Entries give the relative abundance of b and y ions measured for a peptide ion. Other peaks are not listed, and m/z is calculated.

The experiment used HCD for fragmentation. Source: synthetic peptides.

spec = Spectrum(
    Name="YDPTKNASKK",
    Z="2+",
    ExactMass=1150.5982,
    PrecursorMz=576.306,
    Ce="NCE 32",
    mz=np.array([147.113, 275.208, 279.098, 362.240, 437.261, 494.775, 547.320, 675.415, 776.462, 873.515, 877.405, 988.542]),
    y=np.array([10, 3, 13, 2, 100, 10, 9, 10, 14, 33, 2, 4]),
    annotation=["y1", "y2", "b2", "y3", "y8++", "y9++", "y5", "y6", "y7", "y8", "b8", "y9"]
)

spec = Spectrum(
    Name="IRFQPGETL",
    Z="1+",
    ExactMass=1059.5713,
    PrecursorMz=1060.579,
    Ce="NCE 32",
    mz=np.array([270.192, 417.261, 516.266, 545.319, 828.436, 929.484, 947.495]),
    y=np.array([14, 14, 76, 24, 34, 7, 100]),
    annotation=["b2", "b3", "y5", "b4", "b7", "b8", "y8"]
)

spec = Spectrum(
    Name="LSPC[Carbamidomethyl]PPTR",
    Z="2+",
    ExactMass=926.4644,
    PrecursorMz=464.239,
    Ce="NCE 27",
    mz=np.array([201.123, 235.640, 315.655, 364.181, 373.219, 407.697, 470.272, 630.303, 727.356, 814.388]),
    y=np.array([10, 2, 4, 100, 2, 7, 52, 7, 36, 2]),
    annotation=["b2", "y4++", "y5++", "y6++", "y3", "y7++", "y4", "y5", "y6", "y7"]
)

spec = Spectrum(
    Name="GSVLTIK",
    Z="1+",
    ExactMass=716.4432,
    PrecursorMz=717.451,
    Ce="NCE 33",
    mz=np.array([147.113, 244.129, 260.197, 357.213, 361.245, 458.261, 474.329, 571.345, 573.397, 660.429]),
    y=np.array([36, 49, 51, 38, 100, 73, 51, 8, 14, 3]),
    annotation=["y1", "b3", "y2", "b4", "y3", "b5", "y4", "b6", "y5", "y6"]
)

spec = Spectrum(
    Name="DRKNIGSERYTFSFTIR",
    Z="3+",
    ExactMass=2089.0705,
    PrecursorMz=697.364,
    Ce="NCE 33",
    mz=np.array([175.119, 528.781, 595.819, 623.351, 732.367, 770.420, 788.910, 845.931, 851.421, 871.467, 901.945, 909.979, 958.487, 1034.531]),
    y=np.array([100, 17, 33, 17, 17, 17, 33, 33, 17, 17, 33, 50, 17, 17]),
    annotation=["y1", "b9++", "y9++", "y5", "y12++", "y6", "y13++", "y14++", "b14++", "y7", "b15++", "y15++", "b16++", "y8"]
)

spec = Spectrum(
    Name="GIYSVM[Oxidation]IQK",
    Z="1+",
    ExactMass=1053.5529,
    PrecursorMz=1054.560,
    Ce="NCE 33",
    mz=np.array([147.113, 171.113, 275.171, 334.176, 388.255, 421.208, 520.277, 535.291, 634.359, 667.312, 721.391, 780.396, 884.455]),
    y=np.array([12, 34, 61, 51, 63, 76, 24, 100, 24, 42, 32, 14, 19]),
    annotation=["y1", "b2", "y2", "b3", "y3", "b4", "b5", "y4", "y5", "b6", "y6", "b7", "y7"]
)

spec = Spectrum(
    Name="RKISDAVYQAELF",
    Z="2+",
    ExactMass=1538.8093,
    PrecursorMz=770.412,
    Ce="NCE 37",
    mz=np.array([166.086, 279.170, 385.730, 467.261, 531.291, 566.809, 600.346, 671.383, 770.452, 933.515, 1061.574, 1132.611, 1261.654]),
    y=np.array([48, 36, 19, 8, 15, 9, 57, 35, 100, 48, 22, 13, 30]),
    annotation=["y1", "y2", "b7++", "b8++", "b9++", "b10++", "b5", "b6", "b7", "b8", "b9", "b10", "b11"]
)

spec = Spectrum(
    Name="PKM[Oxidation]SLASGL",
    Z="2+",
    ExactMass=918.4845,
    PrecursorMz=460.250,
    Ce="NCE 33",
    mz=np.array([132.102, 189.123, 226.155, 276.155, 347.193, 366.191, 373.190, 394.702, 573.307, 644.344, 731.376, 788.397, 822.439]),
    y=np.array([95, 100, 29, 26, 4, 4, 5, 7, 15, 24, 14, 18, 7]),
    annotation=["y1", "y2", "b2", "y3", "y4", "b7++", "b3", "b8++", "b5", "b6", "b7", "b8", "y8"]
)

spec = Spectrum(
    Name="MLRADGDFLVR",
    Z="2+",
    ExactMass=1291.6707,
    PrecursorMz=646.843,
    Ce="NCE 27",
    mz=np.array([175.119, 245.132, 401.233, 534.340, 581.322, 587.297, 706.388, 759.345, 821.415, 892.452, 906.414, 1019.498, 1118.566]),
    y=np.array([46, 7, 11, 100, 4, 50, 46, 89, 7, 21, 14, 21, 32]),
    annotation=["y1", "b2", "b3", "y4", "y10++", "b5", "y6", "b7", "y7", "y8", "b8", "b9", "b10"]
)

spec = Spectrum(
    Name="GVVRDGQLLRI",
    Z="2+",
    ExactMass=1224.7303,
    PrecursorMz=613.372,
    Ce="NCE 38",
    mz=np.array([132.102, 157.097, 256.166, 288.203, 401.287, 412.267, 527.294, 547.825, 584.315, 699.451, 712.374, 814.478, 825.458, 938.542]),
    y=np.array([22, 56, 22, 33, 22, 22, 67, 44, 22, 100, 100, 67, 100, 67]),
    annotation=["y1", "b2", "b3", "y2", "y3", "b4", "b5", "b10++", "b6", "y6", "b7", "y7", "b8", "b9"]
)

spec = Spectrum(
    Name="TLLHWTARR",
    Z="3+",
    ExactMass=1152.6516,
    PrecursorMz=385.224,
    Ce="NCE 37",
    mz=np.array([175.119, 201.632, 215.139, 233.145, 252.156, 331.220, 345.196, 402.257, 413.725, 470.267, 503.305, 526.809, 689.384, 826.443]),
    y=np.array([100, 1, 24, 4, 14, 2, 42, 7, 74, 46, 27, 6, 33, 2]),
    annotation=["y1", "y3++", "b2", "b4++", "y4++", "y2", "y5++", "y3", "y6++", "y7++", "y4", "y8++", "y5", "y6"]
)